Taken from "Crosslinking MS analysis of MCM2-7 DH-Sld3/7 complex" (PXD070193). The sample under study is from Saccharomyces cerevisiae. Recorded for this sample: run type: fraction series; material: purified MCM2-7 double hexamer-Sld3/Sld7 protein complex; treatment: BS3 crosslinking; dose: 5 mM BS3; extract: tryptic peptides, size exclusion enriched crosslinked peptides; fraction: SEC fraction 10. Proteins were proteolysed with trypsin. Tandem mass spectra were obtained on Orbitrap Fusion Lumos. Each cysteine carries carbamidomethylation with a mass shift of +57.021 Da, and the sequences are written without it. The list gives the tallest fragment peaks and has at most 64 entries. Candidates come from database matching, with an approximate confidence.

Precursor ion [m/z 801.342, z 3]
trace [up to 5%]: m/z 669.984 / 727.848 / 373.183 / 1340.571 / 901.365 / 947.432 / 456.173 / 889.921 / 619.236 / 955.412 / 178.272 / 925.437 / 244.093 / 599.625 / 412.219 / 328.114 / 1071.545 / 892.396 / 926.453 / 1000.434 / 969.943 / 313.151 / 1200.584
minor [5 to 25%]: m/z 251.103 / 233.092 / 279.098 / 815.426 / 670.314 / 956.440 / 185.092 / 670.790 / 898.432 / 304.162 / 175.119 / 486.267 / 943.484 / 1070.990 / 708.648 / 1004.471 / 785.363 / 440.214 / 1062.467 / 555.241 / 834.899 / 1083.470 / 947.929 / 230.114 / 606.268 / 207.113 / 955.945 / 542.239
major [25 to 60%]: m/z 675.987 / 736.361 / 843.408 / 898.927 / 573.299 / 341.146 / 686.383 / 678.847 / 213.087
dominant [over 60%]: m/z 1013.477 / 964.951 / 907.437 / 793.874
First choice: YDPDQVDDREQQELSLS[Phospho]ER
How sure: 95%
Not ruled out: n/a
PTMs: phosphorylation on S17; Formula: C95H149N28O43P; Calculated mass: 2401.0071 Da; Matched intensity: 71%; Bonds covered: 4 of 18; Precursor neutral mass: 2401.004 Da
Assignments: 175.12 is y1, 185.09 is DP-CO internal, 213.09 is DP internal, 244.09 is DQ internal, 251.10 is a2, 279.10 is b2, 304.16 is y2, 328.11 is DPD internal, 341.15 is PDQ internal, 373.18 is y3-H3PO4, 440.21 is PDQV internal, 456.17 is DPDQ internal, 486.27 is y4-H3PO4, 555.24 is PDQVD internal, 573.30 is y5-H3PO4, 619.24 is b5, 678.85 is y11-H3PO4²⁺, 686.38 is y6-H3PO4, 708.65 is y17³⁺, 736.36 is y12-H3PO4²⁺, 793.87 is y13-H3PO4²⁺, 815.43 is y7-H3PO4, 843.41 is y14-H3PO4²⁺, 892.40 is y14²⁺, 907.44 is y15-H3PO4²⁺, 943.48 is y8-H3PO4, 964.95 is y16-H3PO4²⁺, 1013.48 is y17-H3PO4²⁺, 1062.47 is y17²⁺, 1070.99 is y18-H3PO4²⁺, 1071.55 is y9-H3PO4, 1200.58 is y10-H3PO4